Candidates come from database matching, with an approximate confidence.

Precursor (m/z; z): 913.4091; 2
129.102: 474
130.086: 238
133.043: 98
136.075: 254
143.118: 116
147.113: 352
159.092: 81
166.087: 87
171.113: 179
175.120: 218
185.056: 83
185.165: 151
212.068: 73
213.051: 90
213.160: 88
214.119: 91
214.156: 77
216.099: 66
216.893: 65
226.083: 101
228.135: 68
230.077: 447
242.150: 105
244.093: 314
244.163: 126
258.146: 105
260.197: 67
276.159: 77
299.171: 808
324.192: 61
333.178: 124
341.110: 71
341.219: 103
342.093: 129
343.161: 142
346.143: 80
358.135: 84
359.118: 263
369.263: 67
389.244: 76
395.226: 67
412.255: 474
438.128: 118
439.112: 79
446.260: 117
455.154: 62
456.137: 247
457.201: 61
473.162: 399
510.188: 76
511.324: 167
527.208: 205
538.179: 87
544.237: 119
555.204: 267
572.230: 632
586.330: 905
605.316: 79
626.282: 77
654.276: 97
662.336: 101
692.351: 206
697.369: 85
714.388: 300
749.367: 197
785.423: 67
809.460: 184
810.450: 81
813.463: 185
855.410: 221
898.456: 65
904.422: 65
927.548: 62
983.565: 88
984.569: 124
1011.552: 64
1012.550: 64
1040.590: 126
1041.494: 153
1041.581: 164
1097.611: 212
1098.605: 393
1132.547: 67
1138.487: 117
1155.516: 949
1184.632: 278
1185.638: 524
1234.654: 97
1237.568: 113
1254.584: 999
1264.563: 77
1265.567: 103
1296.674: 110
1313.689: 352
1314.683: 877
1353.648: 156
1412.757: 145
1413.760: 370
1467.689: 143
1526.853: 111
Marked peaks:
129.102 → y1-H2O+
130.086 → y1-NH3+
136.075 → Imm-Y
147.113 → y1+
212.068 → b2-H2O+
213.051 → b2-NH3+
230.077 → b2+
258.146 → y2-H2O+
276.159 → y2+
341.110 → b3-H2O+
342.093 → b3-NH3+
343.161 → int(ENV)
358.135 → int(NEN)
359.118 → b3+
389.244 → y3+
455.154 → b4-H2O+
456.137 → b4-NH3+
457.201 → int(NENV)
473.162 → b4+
544.237 → a5+
555.204 → b5-NH3+
572.230 → b5+
605.316 → y5+
654.276 → b6-NH3+
692.351 → y6+
855.410 → y7+
1041.494 → y8+
1138.487 → y9-NH3+
1155.516 → y9+
1237.568 → y10-NH3+
1254.584 → y10+
1353.648 → y11+
1467.689 → y12+
Proposed peptide: DNENVVNE[+57.0215]YSSELEK
Chance of being right: 80%
Competing matches: DNENVVNEYSSELE[+57.0215]K, probability 5%; something else, probability 15%
Localization is not certain.
Protein match: Fibrinogen beta chain (FGB, P02675); Precursor neutral mass: 1824.804 Da

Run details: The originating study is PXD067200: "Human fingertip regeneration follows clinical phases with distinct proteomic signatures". Source organism: Homo sapiens. Experimental condition: material: wound fluid; clinical group: fingertip amputation wound; treatment: silicone finger cap. Protein digestion was performed with trypsin. Instrument used: Q Exactive HF.